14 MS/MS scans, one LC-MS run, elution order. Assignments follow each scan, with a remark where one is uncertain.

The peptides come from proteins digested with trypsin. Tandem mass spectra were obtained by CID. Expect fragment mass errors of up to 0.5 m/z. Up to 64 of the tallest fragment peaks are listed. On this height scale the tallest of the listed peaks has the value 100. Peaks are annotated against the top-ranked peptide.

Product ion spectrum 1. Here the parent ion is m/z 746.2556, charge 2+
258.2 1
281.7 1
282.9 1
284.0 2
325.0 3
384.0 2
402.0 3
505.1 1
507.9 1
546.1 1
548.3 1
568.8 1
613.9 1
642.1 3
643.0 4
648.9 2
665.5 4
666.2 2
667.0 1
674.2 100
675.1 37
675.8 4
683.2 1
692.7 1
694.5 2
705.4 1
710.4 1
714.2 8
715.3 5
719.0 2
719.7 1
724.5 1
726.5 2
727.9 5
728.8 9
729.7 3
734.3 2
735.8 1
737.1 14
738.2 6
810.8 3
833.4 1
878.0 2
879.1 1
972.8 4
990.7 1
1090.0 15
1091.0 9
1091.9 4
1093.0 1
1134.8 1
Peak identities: nothing assigned
Interpretation: no reliable match

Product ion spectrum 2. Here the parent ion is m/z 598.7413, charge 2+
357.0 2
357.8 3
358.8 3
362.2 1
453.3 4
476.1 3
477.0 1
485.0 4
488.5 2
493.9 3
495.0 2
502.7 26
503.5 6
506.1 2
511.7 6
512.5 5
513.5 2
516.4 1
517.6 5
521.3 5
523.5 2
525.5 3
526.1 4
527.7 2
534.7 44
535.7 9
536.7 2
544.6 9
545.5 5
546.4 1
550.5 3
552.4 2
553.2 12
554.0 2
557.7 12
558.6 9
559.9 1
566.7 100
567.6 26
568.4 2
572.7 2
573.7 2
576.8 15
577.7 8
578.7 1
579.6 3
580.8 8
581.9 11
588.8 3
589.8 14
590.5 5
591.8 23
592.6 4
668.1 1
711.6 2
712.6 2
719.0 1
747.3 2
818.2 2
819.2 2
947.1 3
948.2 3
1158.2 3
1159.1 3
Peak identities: nothing assigned
Interpretation: no peptide assigned

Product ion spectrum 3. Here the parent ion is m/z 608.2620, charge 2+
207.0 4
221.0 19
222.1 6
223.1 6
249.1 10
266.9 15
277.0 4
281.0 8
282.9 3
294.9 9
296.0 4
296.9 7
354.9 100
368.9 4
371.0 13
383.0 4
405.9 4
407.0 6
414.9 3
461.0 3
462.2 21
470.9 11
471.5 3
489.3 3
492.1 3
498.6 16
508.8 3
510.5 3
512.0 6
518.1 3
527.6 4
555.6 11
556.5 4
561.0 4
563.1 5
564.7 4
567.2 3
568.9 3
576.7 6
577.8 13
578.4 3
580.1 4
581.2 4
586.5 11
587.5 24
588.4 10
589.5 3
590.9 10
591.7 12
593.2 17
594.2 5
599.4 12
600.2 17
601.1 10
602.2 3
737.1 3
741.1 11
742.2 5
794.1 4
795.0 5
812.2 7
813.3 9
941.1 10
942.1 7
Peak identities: b2 at 221.0; b8 at 593.2; b10 at 813.3; b7-18 at 518.1; p-18(2+) at 599.4; b8 iso1 at 594.2
Interpretation: GYSGGGGGYGGGNR, unlikely, 30% or something unlisted, likely, 70%

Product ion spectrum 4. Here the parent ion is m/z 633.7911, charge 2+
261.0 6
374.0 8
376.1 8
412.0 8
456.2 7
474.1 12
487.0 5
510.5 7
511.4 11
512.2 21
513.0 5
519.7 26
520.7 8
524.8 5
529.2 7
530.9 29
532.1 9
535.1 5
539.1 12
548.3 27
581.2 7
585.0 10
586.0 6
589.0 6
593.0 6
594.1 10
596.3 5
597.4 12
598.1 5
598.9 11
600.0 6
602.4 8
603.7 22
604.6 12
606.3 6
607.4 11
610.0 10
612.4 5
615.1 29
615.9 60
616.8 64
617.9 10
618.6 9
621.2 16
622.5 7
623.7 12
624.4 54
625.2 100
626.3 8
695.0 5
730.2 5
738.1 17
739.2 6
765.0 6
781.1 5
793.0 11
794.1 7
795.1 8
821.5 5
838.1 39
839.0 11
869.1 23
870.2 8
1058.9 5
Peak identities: nothing assigned
Interpretation: unassigned

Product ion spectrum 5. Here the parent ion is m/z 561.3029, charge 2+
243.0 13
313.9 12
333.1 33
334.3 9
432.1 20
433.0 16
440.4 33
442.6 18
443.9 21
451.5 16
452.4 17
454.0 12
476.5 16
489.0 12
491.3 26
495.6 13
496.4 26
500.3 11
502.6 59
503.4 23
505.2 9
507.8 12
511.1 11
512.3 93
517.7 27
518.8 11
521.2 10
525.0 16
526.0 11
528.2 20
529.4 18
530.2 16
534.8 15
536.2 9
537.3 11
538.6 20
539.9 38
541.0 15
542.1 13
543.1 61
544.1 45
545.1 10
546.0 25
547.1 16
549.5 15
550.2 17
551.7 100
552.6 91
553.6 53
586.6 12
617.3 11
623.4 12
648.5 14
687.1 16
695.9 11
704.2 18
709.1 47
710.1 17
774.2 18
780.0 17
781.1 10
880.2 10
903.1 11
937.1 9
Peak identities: nothing assigned
Interpretation: no confident match

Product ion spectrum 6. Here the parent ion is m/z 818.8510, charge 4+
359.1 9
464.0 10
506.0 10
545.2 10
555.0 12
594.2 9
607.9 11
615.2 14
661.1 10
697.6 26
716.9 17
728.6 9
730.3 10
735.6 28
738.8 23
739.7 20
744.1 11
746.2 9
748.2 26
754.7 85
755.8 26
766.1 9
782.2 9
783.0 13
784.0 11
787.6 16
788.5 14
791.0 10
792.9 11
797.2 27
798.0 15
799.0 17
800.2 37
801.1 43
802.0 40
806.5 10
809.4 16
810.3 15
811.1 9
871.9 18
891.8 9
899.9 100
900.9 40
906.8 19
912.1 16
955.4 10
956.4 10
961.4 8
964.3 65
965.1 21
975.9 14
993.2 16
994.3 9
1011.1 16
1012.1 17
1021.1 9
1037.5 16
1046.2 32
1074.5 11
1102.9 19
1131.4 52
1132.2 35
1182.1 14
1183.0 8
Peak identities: y16(2+) at 899.9; y17(2+) at 964.3; y18(2+) at 1046.2; y19(2+) at 1074.5; y20(2+) at 1102.9; y21(2+) at 1131.4; y21(3+) at 754.7; b23(2+) at 1011.1; b7-18 at 594.2
Interpretation: YGGGGYGGEGGVGGGYEGGSEESSEEPKKDYEK, confident, 99%
Error: +1.4 ppm; Share of listed intensity explained: 30%

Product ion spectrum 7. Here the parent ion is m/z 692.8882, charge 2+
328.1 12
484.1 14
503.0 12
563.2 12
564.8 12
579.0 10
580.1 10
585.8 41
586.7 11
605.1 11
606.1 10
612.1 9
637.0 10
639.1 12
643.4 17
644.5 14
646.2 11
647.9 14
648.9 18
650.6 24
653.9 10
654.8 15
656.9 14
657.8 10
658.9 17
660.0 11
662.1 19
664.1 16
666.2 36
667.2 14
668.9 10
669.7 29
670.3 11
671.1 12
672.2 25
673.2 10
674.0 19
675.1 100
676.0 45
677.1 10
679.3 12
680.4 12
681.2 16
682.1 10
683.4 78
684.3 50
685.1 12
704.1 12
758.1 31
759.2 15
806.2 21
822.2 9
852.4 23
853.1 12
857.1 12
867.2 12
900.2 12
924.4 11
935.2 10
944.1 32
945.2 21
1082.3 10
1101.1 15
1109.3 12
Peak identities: y7 at 758.1; y9 at 944.1; y11(2+) at 585.8; y12(2+) at 643.4; b3 at 328.1; b9 at 852.4; b11 at 1109.3; b7-18 at 666.2; b7-18 iso1 at 667.2; y7 iso1 at 759.2; y9 iso1 at 945.2
Interpretation: VDLISVGPAKEEK, unlikely, 25% or VDIISVGPAKEEK, unlikely, 25% or VDILSVGPAKEEK, unlikely, 25% or something unlisted, unlikely, 25%

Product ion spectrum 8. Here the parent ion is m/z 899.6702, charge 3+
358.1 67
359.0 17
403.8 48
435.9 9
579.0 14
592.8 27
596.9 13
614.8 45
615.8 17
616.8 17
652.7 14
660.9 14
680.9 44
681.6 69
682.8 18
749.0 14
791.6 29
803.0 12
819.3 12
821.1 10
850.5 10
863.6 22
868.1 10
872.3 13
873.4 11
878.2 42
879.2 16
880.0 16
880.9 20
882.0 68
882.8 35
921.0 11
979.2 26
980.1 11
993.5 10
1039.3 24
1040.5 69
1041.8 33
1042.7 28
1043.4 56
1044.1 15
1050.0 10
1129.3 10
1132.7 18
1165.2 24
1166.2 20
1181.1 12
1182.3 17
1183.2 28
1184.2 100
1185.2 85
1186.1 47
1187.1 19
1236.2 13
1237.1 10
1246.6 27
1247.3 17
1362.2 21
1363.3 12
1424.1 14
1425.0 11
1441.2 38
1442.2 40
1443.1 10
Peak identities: nothing assigned
Interpretation: unidentified

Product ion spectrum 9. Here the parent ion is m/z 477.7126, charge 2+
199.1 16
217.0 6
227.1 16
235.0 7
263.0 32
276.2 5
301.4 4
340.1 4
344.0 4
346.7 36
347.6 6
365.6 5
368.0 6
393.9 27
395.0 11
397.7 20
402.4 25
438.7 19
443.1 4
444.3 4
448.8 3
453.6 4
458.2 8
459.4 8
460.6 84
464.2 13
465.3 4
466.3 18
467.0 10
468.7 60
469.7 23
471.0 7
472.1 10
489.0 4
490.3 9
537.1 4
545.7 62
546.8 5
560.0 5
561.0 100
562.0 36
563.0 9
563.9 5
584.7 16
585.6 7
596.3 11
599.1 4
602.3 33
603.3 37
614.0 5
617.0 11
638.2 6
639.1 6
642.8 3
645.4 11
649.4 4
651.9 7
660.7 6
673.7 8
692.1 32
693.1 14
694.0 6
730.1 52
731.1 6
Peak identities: nothing assigned
Interpretation: none found

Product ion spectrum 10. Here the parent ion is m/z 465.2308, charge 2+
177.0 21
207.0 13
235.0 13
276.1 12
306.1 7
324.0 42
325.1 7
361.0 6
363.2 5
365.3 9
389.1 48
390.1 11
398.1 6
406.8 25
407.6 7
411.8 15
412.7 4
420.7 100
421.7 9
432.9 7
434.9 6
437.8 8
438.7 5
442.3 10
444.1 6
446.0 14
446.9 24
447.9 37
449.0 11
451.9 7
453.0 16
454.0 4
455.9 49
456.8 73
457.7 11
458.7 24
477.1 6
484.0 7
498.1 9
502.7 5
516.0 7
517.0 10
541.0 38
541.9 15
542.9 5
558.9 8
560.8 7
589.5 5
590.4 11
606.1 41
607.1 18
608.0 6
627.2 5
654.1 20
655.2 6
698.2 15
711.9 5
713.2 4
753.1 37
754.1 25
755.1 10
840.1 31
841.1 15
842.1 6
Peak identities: y2 at 177.0; y3 at 324.0; y4 at 484.0; y5 at 541.0; y6 at 654.1; b2 at 276.1; b3 at 389.1; b4 at 446.0; b5 at 606.1; b6 at 753.1; b7 at 840.1; b7(2+) at 420.7; a3 at 361.0; p-18(2+) at 455.9; b3 iso1 at 390.1; y5 iso1 at 541.9; b5 iso1 at 607.1; y6 iso1 at 655.2; b7 iso1 at 841.1
Interpretation: KFLGC(cam)FSA, probable, 85% or something unlisted, unlikely, 15%
Error: -0.7 ppm; Share of listed intensity explained: 51%

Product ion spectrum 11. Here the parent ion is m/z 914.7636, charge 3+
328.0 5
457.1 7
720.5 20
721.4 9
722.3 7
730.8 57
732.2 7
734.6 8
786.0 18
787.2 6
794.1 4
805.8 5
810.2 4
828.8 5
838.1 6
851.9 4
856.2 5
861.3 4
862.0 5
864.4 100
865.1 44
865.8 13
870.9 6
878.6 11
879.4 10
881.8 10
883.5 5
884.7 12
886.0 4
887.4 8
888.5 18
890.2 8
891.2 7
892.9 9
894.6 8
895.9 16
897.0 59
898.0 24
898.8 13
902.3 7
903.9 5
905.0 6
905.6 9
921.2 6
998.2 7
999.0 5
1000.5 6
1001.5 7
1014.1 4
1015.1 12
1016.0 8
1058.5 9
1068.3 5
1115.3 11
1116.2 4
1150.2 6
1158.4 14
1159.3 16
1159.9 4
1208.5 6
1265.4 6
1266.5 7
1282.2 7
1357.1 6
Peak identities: y11(2+) at 730.8; y14(2+) at 864.4; y18(2+) at 1115.3; y19(2+) at 1158.4; y22(3+) at 881.8; b3 at 328.0
Interpretation: VLDVSNNC(cam)IPGLPC(cam)QRPTQEC(cam)ER, probable, 90%
Error: +0.2 ppm; Share of listed intensity explained: 26%

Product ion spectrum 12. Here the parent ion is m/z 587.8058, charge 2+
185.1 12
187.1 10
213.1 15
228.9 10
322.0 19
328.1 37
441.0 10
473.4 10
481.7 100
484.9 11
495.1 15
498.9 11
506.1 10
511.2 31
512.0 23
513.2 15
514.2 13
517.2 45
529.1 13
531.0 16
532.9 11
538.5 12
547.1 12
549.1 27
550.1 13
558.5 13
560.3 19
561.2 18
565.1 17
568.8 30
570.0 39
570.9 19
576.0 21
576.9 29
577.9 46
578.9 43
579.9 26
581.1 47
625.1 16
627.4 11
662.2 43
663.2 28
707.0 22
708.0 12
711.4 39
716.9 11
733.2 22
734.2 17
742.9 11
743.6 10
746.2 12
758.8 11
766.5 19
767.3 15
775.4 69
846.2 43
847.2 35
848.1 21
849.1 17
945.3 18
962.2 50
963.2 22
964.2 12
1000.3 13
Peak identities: y4 at 547.1; y5 at 662.2; y7 at 962.2; y7(2+) at 481.7; y8(2+) at 531.0; b2 at 213.1; b4 at 513.2; b8 at 1000.3; b4-18 at 495.1; y7 iso1 at 963.2
Interpretation: LVNWDC(cam)VLR, probable, 90%
Error: +0.5 ppm; Share of listed intensity explained: 21%

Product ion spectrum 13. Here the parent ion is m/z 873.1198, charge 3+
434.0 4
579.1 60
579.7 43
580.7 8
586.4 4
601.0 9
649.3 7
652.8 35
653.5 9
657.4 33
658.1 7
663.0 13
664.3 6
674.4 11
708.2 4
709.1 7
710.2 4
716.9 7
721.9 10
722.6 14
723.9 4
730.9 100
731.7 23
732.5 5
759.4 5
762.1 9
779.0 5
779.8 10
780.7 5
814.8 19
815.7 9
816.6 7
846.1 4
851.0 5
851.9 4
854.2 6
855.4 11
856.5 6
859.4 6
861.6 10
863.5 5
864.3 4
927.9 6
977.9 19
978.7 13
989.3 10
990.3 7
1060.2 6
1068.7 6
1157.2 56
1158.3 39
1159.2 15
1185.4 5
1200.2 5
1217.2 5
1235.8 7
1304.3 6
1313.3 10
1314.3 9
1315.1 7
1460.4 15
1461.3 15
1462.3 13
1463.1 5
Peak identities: nothing assigned
Interpretation: not identified

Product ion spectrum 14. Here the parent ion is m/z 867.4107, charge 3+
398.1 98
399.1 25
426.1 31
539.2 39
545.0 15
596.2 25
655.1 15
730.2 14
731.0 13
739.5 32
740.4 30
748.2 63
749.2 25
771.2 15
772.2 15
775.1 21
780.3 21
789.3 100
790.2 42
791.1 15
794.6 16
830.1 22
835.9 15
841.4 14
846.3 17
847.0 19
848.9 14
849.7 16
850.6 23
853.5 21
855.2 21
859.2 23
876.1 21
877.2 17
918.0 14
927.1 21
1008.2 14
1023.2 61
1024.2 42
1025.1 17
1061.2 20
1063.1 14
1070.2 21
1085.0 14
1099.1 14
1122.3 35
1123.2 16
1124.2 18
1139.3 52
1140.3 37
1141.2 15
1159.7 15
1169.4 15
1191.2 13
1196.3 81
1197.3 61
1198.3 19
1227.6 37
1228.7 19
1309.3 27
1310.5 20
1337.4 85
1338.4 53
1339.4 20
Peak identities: y6 at 855.2; y8 at 1023.2; y9 at 1122.3; y16(2+) at 846.3; b16(2+) at 789.3; b23(2+) at 1227.6; y8 iso1 at 1024.2; y9 iso1 at 1123.2
Interpretation: RRPNRAASPGGDAGDVPAM(ox)DWMEK, unlikely, 25% or RRPNRAASPGGDAGDVPAMDWM(ox)EK, unlikely, 20% or something unlisted, possible, 55%